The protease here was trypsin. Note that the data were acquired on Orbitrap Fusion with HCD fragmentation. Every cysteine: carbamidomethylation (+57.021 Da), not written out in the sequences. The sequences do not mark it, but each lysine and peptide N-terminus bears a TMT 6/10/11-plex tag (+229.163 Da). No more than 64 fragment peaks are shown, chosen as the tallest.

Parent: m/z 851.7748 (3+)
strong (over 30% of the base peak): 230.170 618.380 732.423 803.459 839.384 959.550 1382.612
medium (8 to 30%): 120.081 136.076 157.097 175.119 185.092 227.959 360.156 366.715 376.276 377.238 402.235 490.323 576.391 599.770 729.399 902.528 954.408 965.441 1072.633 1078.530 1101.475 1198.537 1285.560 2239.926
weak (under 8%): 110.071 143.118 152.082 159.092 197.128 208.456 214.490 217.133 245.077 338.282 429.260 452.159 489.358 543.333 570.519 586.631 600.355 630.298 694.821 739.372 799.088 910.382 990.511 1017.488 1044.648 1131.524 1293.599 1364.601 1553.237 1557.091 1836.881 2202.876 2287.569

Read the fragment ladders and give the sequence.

At charge 3+, a precursor m/z of 851.7748 gives a neutral mass of 2552.303 Da.

y series, read from the C-terminus, beginning at water plus a proton (19.018):
y1 175.119: +156.101 = R
y 839.384: +664.265 = an unassigned stretch
y 954.408: +115.024 = D
y 1101.475: +147.067 = F
y 1198.537: +97.062 = P
y 1285.560: +87.023 = S
y 1382.612: +97.052 = P
Mass difference, last y ion to MH+: 1170.70 = an unassigned stretch

Beginning at a proton (1.007), read the b ions from the N-terminus:
b1 377.238: +376.231 = F with the terminal +229.16
b2 490.323: +113.085 = L/I
b3 618.380: +128.057 = Q
b4 732.423: +114.043 = N
b5 803.459: +71.036 = A
b6 902.528: +99.069 = V
b7 959.550: +57.022 = G
b8 1072.633: +113.083 = L/I

The complement of y 1382.612 lies 99.07 from b 1072.633: V

Result: FLQNAVGLVPSPFD[664.265]R, incomplete where a mass is shown. I and L are not distinguished.

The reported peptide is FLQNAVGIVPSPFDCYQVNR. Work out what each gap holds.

Gap 664.265 -> C(cam)YQVN (664.264)
Calculated mass 2552.305 Da; observed 2552.303 Da.

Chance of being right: 0.99
Marked peaks:
* 120.081 = imm F
* 136.076 = imm Y
* 157.097 = int. VG
* 175.119 = y1
* 185.092 = int. PS
* 197.128 = int. VP
* 230.170 = whole tag
* 360.156 = int. PFD
* 377.238 = b1
* 452.159 = int. CYQ
* 490.323 = b2
* 599.770 = y9^2+
* 618.380 = b3
* 732.423 = b4
* 803.459 = b5
* 839.384 = y6
* 902.528 = b6
* 954.408 = y7
* 959.550 = b7
* 1072.633 = b8
* 1101.475 = y8
* 1198.537 = y9
* 1285.560 = y10
* 1364.601 = y11-H2O
* 1382.612 = y11